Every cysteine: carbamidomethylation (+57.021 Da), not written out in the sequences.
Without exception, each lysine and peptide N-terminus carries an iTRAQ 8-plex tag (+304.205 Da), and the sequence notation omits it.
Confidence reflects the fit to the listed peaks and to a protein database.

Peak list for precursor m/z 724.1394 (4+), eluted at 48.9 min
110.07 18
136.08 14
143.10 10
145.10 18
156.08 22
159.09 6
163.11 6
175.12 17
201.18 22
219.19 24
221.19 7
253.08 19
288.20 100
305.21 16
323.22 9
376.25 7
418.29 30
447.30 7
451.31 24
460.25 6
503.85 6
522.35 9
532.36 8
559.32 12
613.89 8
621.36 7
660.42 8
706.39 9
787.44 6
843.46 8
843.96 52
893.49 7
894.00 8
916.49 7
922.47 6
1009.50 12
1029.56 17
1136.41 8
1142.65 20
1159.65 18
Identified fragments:
m/z 175.12: y1
m/z 288.20: y2
m/z 460.25: y4
m/z 559.32: y5
m/z 706.39: y6
m/z 922.47: y8
m/z 1009.50: y9
m/z 447.30: b3(2+)
m/z 503.85: b4(2+)
m/z 532.36: b5(2+)
m/z 613.89: b6(2+)
m/z 843.96: b10(2+)
m/z 136.08: immonium Y
Call: KGVLGYTEDDVVSTDFVGDIR (confident)
Monoisotopic mass: 2892.5330 Da | Bonds covered: 12 of 20 | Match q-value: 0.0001 | Neutral mass: 2892.528 Da | Termini: one end was not made by the enzyme

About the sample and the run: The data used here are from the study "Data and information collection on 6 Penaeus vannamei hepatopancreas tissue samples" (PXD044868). The sample under study is from Penaeus vannamei. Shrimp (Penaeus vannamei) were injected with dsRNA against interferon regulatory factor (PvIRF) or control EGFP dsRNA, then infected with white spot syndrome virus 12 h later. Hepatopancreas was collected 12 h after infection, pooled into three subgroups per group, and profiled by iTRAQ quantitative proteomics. Sample conditions: material: hepatopancreas; treatment: white spot syndrome virus infection; time: 12 h post infection. Proteins were proteolysed with trypsin. Note that the instrument was Q Exactive HF.